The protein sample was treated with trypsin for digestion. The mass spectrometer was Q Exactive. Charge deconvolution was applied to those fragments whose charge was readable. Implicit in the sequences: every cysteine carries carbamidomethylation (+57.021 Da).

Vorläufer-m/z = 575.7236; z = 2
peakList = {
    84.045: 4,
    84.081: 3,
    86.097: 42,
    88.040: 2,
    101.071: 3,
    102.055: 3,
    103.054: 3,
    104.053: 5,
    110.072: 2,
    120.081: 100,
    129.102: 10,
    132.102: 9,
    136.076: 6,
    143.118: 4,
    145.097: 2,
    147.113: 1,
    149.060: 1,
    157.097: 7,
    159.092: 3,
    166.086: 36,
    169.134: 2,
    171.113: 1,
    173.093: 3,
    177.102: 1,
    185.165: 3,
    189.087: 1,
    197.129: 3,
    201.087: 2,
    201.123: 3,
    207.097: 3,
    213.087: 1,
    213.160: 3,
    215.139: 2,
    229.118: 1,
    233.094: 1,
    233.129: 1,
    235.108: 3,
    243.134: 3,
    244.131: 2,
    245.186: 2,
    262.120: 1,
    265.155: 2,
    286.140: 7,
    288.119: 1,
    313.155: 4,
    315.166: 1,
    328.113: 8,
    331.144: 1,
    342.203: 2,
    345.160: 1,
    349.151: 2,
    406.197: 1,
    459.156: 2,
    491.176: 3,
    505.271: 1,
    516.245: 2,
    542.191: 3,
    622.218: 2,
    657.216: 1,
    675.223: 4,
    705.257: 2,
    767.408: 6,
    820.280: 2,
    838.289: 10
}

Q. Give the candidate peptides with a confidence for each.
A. YPDDMTDFF
ID confidence: 95%

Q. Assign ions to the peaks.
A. 120.08 -> immonium F; 166.09 -> y1; 838.29 -> b7; 328.11 -> int. PDD; 136.08 -> immonium Y; 104.05 -> immonium M; 313.16 -> y2; 491.18 -> b4; 459.16 -> int. PDDM; 820.28 -> b7-H2O; 622.22 -> b5; 705.26 -> b6-H2O; 88.04 -> immonium D; 233.09 -> int. MT; 233.13 -> a2; 213.09 -> int. PD

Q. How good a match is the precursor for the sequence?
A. Against the calculated m/z of 575.7235, the error is +0.1 ppm.

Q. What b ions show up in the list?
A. b4, b5 and b7.

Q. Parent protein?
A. Uncharacterized protein (NEMVEDRAFT_v1g205348, A7S1H5), residues 71 to 79.

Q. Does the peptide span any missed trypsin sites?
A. Count: 0.